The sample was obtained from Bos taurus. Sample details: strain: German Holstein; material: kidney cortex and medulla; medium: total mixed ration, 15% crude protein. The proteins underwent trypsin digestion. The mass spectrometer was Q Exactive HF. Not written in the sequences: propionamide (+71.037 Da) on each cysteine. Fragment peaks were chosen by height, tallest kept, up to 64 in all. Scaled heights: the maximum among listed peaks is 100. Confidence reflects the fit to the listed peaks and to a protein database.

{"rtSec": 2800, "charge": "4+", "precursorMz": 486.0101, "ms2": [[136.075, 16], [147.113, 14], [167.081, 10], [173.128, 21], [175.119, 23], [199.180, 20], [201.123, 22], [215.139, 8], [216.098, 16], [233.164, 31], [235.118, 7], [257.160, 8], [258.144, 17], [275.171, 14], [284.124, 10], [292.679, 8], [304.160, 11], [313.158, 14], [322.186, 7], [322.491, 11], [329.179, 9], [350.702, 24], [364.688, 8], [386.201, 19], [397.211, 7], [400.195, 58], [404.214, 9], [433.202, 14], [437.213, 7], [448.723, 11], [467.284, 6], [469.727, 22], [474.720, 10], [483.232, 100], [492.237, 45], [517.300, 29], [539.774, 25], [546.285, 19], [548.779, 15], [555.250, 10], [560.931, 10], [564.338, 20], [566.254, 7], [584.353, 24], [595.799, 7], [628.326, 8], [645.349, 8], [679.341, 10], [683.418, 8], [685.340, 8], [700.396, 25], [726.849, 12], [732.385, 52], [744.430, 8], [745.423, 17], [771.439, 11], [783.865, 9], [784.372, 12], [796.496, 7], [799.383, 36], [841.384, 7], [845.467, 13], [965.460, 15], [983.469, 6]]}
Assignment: HRYEVNPSLISQLEQK (confidence 99%)
PTMs: none; Molecular formula: C85H137N25O27; Calculated mass: 1940.0116 Da; Organism: Bos taurus; Measured neutral mass: 1940.011 Da; Residues the ladder does not order: H1-V5
Assigned peaks: imm Y at 136.075 | y(1) at 147.113 | int(SL-28) at 173.128 | int(SL) at 201.123 | int(SQ) at 216.098 | y(2)-18 at 257.160 | y(2)-17 at 258.144 | y(2) at 275.171 | int(ISQ) at 329.179 | y(3)-18 at 386.201 | b(6)^2 at 400.195 | y(3) at 404.214 | b(7)^2 at 448.723 | b(8)-18^2 at 483.232 | b(8)^2 at 492.237 | y(4) at 517.300 | b(9)-18^2 at 539.774 | b(9)^2 at 548.779 | y(5)-17 at 628.326 | y(5) at 645.349 | b(5) at 685.340 | y(6) at 732.385 | b(6) at 799.383 | y(7) at 845.467 | b(8)-18 at 965.460 | b(8) at 983.469